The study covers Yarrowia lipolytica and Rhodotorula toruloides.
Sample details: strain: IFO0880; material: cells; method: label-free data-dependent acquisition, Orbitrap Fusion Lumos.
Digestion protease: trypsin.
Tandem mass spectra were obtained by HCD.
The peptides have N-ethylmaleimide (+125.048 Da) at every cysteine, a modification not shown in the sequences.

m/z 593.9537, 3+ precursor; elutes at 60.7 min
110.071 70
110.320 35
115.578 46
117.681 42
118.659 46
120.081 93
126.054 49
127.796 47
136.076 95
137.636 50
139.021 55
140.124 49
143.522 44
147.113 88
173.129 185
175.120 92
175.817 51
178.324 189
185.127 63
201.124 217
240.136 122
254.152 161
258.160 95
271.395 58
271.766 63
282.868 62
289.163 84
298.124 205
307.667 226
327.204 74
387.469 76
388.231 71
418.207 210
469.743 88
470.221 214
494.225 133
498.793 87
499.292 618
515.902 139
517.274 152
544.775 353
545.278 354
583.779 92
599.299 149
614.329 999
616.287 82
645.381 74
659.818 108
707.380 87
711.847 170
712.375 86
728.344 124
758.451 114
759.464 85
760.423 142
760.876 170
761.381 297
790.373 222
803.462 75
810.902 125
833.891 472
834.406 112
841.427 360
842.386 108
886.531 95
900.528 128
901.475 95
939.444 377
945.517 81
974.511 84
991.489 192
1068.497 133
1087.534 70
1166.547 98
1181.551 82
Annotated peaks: y1 +R at 175.12 | y2 +N at 289.16 | y3 +E at 418.21 | y4 +V at 517.27 | y5 +P at 614.33 | y5^2 at 307.67 | y6 +C at 842.39 | y7 +P at 939.44 | y7^2 at 470.22 | y8 +E at 1068.50 | y9 +L at 1181.55 | y10^2 +H at 659.82 | y12^2 +NF at 790.37 | y13^2 +S at 833.89 | b2 +LS at 201.12 | b5 +NFH at 599.30 | b6 +L at 712.38 | b7 +E at 841.43 | b8^2 +P at 469.74 | b9 +C at 1166.55 | b9^2 at 583.78 | a2 at 173.13 | imm(H) at 110.07 | imm(F) at 120.08
Putative peptide: LSNFHLEPCPVENR
Probability: 0.99
Mods: only the fixed ones
Elemental formula: C78H118N22O24S
Calculated mass: 1778.8410 Da
Explained intensity: 45%
Measured neutral mass: 1778.839 Da
Order not shown by the fragments: N3-F4